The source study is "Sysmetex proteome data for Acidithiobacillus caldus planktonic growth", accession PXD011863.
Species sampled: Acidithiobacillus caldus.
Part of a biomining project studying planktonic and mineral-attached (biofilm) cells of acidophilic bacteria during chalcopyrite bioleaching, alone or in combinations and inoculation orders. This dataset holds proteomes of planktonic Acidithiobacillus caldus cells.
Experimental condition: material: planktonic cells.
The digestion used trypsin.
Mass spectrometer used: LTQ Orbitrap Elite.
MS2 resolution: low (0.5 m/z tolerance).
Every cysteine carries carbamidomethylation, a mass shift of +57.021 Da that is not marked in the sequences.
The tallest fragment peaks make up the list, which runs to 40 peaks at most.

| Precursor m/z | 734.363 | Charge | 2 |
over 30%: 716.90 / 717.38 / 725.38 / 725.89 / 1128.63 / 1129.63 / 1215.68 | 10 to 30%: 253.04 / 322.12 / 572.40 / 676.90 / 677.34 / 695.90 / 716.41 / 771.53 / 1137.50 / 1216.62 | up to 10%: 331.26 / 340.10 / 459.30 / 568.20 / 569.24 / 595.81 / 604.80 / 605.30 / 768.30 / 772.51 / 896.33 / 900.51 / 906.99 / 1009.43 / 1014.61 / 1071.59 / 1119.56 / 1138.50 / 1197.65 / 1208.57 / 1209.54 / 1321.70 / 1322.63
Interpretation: DHSGGNEAQLQALK
Reliability: 99%
Modified residues: none
Elemental formula: C60H98N20O23
Calculated monoisotopic mass: 1466.7114 Da
Explained intensity: 65%
Backbone bonds with an ion: 13 of 13
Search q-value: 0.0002
Protein: Uncharacterized protein (BAE27_15790, A0A1E7YXA0)
Protein positions: 87-100
Protein's organism: Acidithiobacillus caldus
Observed mass: 1466.711 Da
Residues the ladder does not order: none
Ions assigned: 253.04 b2, 322.12 b3-H2O, 331.26 y3, 340.10 b3, 459.30 y4, 568.20 b6, 572.40 y5, 604.80 b12^2+, 676.90 y13^2+, 725.38 p-H2O^2+, 768.30 b8, 771.53 y7, 772.51 y7 isotope, 896.33 b9, 900.51 y8, 1009.43 b10, 1014.61 y9, 1071.59 y10, 1119.56 b11-H2O, 1128.63 y11, 1129.63 y11 isotope, 1137.50 b11, 1138.50 b11 isotope, 1197.65 y12-H2O, 1208.57 b12, 1215.68 y12, 1216.62 y12 isotope, 1321.70 b13, 1322.63 b13 isotope